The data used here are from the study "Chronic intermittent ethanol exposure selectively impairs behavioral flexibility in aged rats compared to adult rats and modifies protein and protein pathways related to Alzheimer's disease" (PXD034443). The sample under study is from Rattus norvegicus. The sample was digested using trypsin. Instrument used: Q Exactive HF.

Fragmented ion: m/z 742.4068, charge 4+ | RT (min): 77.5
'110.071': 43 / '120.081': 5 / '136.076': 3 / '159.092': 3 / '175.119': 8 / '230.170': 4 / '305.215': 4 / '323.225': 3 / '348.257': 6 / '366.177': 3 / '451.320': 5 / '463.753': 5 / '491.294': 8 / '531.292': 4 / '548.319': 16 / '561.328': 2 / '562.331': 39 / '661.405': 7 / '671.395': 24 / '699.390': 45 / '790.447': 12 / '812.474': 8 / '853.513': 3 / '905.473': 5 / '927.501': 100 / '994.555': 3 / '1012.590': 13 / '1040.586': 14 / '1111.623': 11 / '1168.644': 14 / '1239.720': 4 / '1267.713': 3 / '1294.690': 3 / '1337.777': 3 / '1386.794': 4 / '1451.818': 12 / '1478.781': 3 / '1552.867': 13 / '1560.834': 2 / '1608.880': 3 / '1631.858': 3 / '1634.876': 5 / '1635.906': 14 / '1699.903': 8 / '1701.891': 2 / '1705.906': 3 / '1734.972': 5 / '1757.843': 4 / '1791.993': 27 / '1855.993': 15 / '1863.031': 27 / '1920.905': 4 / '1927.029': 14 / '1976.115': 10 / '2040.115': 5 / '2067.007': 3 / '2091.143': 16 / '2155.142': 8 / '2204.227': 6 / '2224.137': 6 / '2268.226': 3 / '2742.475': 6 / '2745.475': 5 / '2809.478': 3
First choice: (+304.21)-WAHLDIAGVM(+15.99)TNK(+304.21)DEIPYLR
Estimated confidence: near certain, 99%
Other candidates: nothing close
Elemental formula: C122[13C]14H214N30[15N]4O37S; Calculated monoisotopic mass: 2965.5981 Da; Share of listed intensity explained: 86%; Cleavages seen: 17 of 19; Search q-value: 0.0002; Protein match: Cytosol aminopeptidase (Lap3, Q68FS4); Organism: Rattus norvegicus; Observed mass: 2965.598 Da; Stretches of unproven order: P17-L19
Ions assigned: imm. H 110.07, imm. Y 136.08, imm. W 159.09, y1 175.12, tag ion 305.22, internal HLD 366.18, b1 491.29, y4-NH3 531.29, y4 548.32, b2 562.33, y5 661.41, a3 671.40, b3 699.39, y6 790.45, b4 812.47, y7 905.47, b5 927.50, a6 1012.59, b6 1040.59, b7 1111.62, b8 1168.64, a9 1239.72, b9 1267.71, y8 1337.78, y9 1451.82, y10 1552.87, y11-CH4SO 1635.91, y11 1699.90, y12-CH4SO 1734.97, y13-CH4SO 1791.99, y13 1855.99, y14-CH4SO 1863.03, y14 1927.03, y15-CH4SO 1976.12, y15 2040.12, y16-CH4SO 2091.14, y16 2155.14, y17-CH4SO 2204.23, y17 2268.23